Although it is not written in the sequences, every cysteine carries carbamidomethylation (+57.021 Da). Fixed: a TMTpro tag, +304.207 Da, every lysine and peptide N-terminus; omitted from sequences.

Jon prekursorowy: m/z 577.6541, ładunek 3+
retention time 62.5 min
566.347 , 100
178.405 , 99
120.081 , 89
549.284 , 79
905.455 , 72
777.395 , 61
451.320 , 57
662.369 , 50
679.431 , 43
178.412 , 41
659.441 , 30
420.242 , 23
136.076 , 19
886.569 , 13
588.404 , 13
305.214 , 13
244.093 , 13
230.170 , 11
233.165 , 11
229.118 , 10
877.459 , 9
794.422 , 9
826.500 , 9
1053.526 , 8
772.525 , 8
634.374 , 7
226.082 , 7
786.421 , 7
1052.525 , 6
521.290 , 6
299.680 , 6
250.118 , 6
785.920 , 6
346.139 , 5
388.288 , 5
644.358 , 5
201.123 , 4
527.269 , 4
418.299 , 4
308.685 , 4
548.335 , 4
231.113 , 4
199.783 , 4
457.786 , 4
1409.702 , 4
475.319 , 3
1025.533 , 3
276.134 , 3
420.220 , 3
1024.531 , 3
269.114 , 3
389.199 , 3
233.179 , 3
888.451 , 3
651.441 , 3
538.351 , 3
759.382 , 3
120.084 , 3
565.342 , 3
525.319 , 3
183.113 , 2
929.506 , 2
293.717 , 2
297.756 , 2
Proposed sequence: DELDQFLDK (0.99)
Molecular formula: C65[13C]14H125N13[15N]4O25; Monoisotopic mass: 1729.9384 Da; Precursor error: +1.2 ppm; Explained intensity: 64%; From protein: Ribosome biogenesis protein BOP1 (BOP1, Q14137); Protein's organism: Homo sapiens; Neutral mass: 1729.940 Da; Residues the ladder does not order: none
Annotated peaks: imm F = 120.08; internal LD-CO = 201.12; internal LD = 229.12; internal DQ = 244.09; internal QF = 276.13; cleaved tag = 305.21; b1 = 420.24; y1 = 451.32; a2 = 521.29; y2-H2O = 548.34; b2 = 549.28; y2 = 566.35; a3 = 634.37; b3-H2O = 644.36; b3 = 662.37; y3 = 679.43; b4-H2O = 759.38; b4 = 777.40; y4 = 826.50; a5 = 877.46; b5 = 905.46; a6 = 1024.53; a6 isotope = 1025.53; b6 = 1052.53

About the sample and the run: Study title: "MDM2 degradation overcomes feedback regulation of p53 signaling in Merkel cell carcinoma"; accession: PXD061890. Sample from Homo sapiens. Digestion was done with trypsin. How were the spectra acquired? On Orbitrap Fusion Lumos, using HCD.